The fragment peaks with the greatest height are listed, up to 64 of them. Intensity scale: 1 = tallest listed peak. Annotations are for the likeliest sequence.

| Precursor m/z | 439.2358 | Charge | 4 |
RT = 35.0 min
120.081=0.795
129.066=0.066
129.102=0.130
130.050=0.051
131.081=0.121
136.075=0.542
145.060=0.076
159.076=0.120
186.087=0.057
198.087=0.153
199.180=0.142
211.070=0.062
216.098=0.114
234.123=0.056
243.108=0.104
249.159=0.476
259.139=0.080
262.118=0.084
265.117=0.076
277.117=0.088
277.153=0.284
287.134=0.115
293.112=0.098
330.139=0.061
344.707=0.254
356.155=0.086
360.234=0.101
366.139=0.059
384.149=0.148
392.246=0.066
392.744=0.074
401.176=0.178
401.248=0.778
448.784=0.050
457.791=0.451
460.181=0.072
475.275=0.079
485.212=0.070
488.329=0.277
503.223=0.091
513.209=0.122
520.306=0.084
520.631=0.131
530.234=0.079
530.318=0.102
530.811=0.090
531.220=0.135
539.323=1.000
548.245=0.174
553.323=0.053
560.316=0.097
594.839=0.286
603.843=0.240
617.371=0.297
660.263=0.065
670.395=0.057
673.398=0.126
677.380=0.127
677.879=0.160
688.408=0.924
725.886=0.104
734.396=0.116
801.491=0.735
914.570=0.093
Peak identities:
* 120.081 = immonium F
* 129.066 = internal GA
* 129.102 = y1-H2O+
* 131.081 = a2+
* 136.075 = immonium Y
* 145.060 = internal SG
* 159.076 = b2+
* 186.087 = internal AN
* 198.087 = b3-H2O+
* 216.098 = b3+
* 234.123 = internal NF-CO
* 243.108 = internal GAN
* 249.159 = internal YI-CO
* 259.139 = a4+
* 262.118 = internal NF
* 265.117 = internal EY-CO
* 277.117 = internal FE
* 277.153 = internal YI
* 287.134 = b4+
* 293.112 = internal EY
* 330.139 = internal SGAN
* 344.707 = y6++
* 360.234 = y3+
* 384.149 = b5-NH3+
* 392.246 = y7-H2O++
* 401.176 = b5+
* 401.248 = y7++
* 448.784 = y8-H2O++
* 457.791 = y8++
* 488.329 = y4+
* 530.234 = b6-H2O+
* 530.318 = y9-H2O++
* 530.811 = y9-NH3++
* 531.220 = b6-NH3+
* 539.323 = y9++
* 548.245 = b6+
* 594.839 = y10-H2O++
* 603.843 = y10++
* 617.371 = y5+
* 660.263 = b7-NH3+
* 670.395 = y6-H2O+
* 677.380 = y11++
* 677.879 = y11++ 13C
* 688.408 = y6+
* 725.886 = y12-NH3++
* 734.396 = y12++
* 801.491 = y7+
* 914.570 = y8+
Peptide call: ASGANFEYIIAEKRGK
Confidence: 0.99
Elemental formula: C78H124N22O24; Calculated monoisotopic mass: 1752.9159 Da; Precursor error: -1.0 ppm; Share of listed intensity explained: 88%; From protein: Enoyl-CoA hydratase, mitochondrial (ECHS1, P30084); Location: 28-43; Measured neutral mass: 1752.914 Da; Order taken from the database: A1-S2, R14-K16

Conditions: Material from Homo sapiens was analysed. Fragmentation = HCD.